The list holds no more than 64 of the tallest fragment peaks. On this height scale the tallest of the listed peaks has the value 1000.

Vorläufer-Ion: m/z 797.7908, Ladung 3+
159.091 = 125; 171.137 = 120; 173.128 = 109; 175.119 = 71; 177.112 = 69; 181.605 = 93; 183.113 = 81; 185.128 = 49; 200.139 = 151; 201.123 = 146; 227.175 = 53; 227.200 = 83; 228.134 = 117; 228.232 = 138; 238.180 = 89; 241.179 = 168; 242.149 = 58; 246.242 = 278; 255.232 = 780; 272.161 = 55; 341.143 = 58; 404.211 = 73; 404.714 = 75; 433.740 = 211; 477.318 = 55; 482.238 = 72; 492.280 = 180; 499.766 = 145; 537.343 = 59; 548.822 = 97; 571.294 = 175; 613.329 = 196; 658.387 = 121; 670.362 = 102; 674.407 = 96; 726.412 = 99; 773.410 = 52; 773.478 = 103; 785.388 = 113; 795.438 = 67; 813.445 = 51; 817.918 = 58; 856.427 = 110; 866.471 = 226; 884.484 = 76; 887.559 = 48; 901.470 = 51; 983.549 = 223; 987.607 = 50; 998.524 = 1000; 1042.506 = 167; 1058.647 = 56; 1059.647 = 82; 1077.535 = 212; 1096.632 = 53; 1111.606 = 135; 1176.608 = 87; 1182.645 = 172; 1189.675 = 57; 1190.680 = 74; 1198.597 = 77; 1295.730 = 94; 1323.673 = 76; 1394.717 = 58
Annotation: 175.119 = y1 | 658.387 = y5 | 773.410 = y6 | 901.470 = y7 | 998.524 = y8 | 499.766 = y8(2+) | 1111.606 = y9 | 1182.645 = y10 | 1295.730 = y11 | 228.134 = b2 | 613.329 = b6 | 726.412 = b7 | 813.445 = b8 | 884.484 = b9 | 983.549 = b10 | 1096.632 = b11 | 482.238 = b5-H2O | 795.438 = b8-H2O | 866.471 = b9-H2O | 200.139 = a2 | 272.161 = internal-LSA | 341.143 = internal-PQD
Candidate peptides:
#1 (cam)-VAGTNLLSAVLIALPQDLLQER (55%)
Observed mass: 2390.351 Da

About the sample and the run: Material from Drosophila melanogaster was analysed. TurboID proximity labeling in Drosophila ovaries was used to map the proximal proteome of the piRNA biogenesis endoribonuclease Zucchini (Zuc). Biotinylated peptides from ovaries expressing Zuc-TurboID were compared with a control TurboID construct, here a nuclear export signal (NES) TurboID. The sample: material: ovary; genotype: transgenic Zucchini-TurboID; treatment: bait: Zucchini-TurboID; extract: streptavidin-enriched biotinylated peptides. Protease used: trypsin. Acquired on Orbitrap Eclipse with HCD.